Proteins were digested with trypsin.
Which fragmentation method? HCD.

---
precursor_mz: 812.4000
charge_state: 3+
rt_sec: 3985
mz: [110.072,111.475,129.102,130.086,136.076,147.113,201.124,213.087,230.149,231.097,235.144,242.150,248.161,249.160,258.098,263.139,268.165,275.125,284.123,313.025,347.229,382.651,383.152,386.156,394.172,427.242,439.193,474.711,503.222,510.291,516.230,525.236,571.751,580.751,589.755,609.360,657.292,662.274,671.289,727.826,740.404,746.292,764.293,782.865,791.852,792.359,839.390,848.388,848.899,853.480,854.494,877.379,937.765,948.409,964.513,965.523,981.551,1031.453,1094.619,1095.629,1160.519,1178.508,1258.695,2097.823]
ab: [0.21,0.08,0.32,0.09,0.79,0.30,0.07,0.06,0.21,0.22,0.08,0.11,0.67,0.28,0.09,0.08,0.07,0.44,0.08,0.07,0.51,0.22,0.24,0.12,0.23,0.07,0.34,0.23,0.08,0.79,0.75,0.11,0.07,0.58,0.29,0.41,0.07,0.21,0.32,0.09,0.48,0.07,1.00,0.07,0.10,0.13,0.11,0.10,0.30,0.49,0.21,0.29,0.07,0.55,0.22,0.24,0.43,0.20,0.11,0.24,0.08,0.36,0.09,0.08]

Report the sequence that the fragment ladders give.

Charge 3+ and m/z 812.4000 put the neutral mass of the precursor at 2434.178 Da.

Reading from the C-terminal end, the y series starts at water plus a proton (19.018):
y1 147.113: +128.095 = K
y2 248.161: +101.048 = T
y3 347.229: +99.068 = V
y4 510.291: +163.062 = Y
y5 609.360: +99.069 = V
y6 740.404: +131.044 = M
y7 853.480: +113.076 = L/I
y8 981.551: +128.071 = Q
y9 1094.619: +113.068 = L/I
How far from the last y ion to MH+? 1340.57 = residues left unassigned

The b series is read from the N-terminus and starts from a proton (1.007):
b2 275.125: +274.118 = maybe H + H
b 764.293: +489.168 = residues left unassigned
b 877.379: +113.086 = L/I
b 948.409: +71.030 = A
b 1178.508: +230.099 = a gap that may be E + T, or M + V (this step gives no order)

b 1178.508 plus y 1094.619 differs from the neutral mass plus two protons by 163.07 = Y

From these steps alone: (274.118 Da)(489.168 Da)LA(230.099 Da)YLQLMVYVTK. L is written for L/I.

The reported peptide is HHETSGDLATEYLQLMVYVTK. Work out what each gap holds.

274.118 Da is HH, whose residues add up to 274.118.
489.168 Da is ETSGD, whose residues add up to 489.171.
230.099 Da is TE, whose residues add up to 230.090.
The peptide's calculated mass is 2434.184 Da.

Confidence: almost certain
Annotation:
b7 764.293
immonium Y 136.076
y4 510.291
b10-H2O^2+ 516.230
y2 248.161
b11-H2O^2+ 580.751
b9 948.409
y3 347.229
y7 853.480
y6 740.404
b2 275.125
y8 981.551
y5 609.360
b11 1178.508
b8^2+ 439.193
y1-H2O 129.102
b12^2+ 671.289
y1 147.113
b8 877.379
b11^2+ 589.755
y8-NH3 isotope 965.523
b9^2+ 474.711
y8-NH3 964.513
b7^2+ 382.651
int ET 231.097
y2-H2O 230.149
immonium H 110.072
b12-H2O^2+ 662.274
b10-H2O 1031.453
b14^2+ isotope 792.359
b3-H2O 386.156
y9 1094.619
b15-H2O^2+ 839.390
b10^2+ 525.236
int LQ 242.150
b14^2+ 791.852
b15^2+ 848.388
y1-NH3 130.086
b13^2+ 727.826
int VY 263.139
int VY-CO 235.144
y7^2+ 427.242
int VT 201.124
b7-H2O 746.292
b14-H2O^2+ 782.865
int ET-H2O 213.087